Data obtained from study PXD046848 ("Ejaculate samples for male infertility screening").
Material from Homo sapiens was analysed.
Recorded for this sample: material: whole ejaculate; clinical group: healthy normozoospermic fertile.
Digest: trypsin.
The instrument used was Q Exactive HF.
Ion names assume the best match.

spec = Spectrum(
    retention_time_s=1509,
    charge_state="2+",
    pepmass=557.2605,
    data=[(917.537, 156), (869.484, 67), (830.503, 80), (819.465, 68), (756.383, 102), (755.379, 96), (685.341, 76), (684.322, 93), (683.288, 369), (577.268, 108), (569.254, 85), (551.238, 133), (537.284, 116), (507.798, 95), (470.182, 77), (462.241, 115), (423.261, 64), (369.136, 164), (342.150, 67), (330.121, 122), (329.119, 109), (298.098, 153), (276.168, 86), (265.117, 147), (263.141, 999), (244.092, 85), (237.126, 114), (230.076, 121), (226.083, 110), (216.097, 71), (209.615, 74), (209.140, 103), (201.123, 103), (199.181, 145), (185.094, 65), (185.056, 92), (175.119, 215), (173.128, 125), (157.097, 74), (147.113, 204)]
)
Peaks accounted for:
y2: 263.14
b2: 298.10
b6++: 342.15
b3: 369.14
b4: 470.18
b5-H2O: 551.24
b5: 569.25
b6: 683.29
Best candidate: C[Carbamidomethyl]HATVNPAPF [99%]
Share of listed intensity explained: 38%
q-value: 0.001
Protein: Mucin-6 (MUC6, Q6W4X9)
Observed mass: 1112.506 Da
Termini: one end was not made by the enzyme
Order not fixed by the main ion series: C1-H2, P7-A8, P9-F10